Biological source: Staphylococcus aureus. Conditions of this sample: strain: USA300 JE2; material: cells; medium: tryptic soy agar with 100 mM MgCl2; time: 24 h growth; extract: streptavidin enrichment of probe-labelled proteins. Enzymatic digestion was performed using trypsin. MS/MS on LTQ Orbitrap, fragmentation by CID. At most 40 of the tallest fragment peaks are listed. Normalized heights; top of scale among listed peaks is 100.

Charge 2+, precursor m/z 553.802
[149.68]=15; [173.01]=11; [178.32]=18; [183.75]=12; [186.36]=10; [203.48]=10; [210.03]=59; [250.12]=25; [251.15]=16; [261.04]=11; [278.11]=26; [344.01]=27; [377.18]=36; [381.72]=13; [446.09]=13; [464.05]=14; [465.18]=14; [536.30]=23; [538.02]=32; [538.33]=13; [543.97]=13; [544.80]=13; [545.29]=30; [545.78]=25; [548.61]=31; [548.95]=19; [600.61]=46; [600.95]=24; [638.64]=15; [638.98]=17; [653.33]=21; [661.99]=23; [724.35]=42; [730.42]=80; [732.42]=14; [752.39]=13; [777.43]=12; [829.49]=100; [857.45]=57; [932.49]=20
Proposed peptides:
1. NYVSNQLLR: 0.85
Modifications: none | Molecular formula: C48H79N15O15 | Calculated monoisotopic mass: 1105.5880 Da | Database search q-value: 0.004 | Protein match: Arginine deiminase (arcA, E9KNS4) | Taxon: Staphylococcus aureus
Explained peaks:
[149.68]=15 ?; [173.01]=11 ?; [178.32]=18 ?; [183.75]=12 ?; [186.36]=10 ?; [203.48]=10 ?; [210.03]=59 ?; [250.12]=25 a2; [251.15]=16 ?; [261.04]=11 ?; [278.11]=26 b2; [344.01]=27 ?; [377.18]=36 b3; [381.72]=13 ?; [446.09]=13 ?; [464.05]=14 ?; [465.18]=14 ?; [536.30]=23 ?; [538.02]=32 ?; [538.33]=13 ?; [543.97]=13 ?; [544.80]=13 p-H2O²⁺; [545.29]=30 p-NH3²⁺; [545.78]=25 ?; [548.61]=31 ?; [548.95]=19 ?; [600.61]=46 ?; [600.95]=24 ?; [638.64]=15 ?; [638.98]=17 ?; [653.33]=21 ?; [661.99]=23 ?; [724.35]=42 ?; [730.42]=80 y6; [732.42]=14 ?; [752.39]=13 ?; [777.43]=12 ?; [829.49]=100 y7; [857.45]=57 ?; [932.49]=20 b8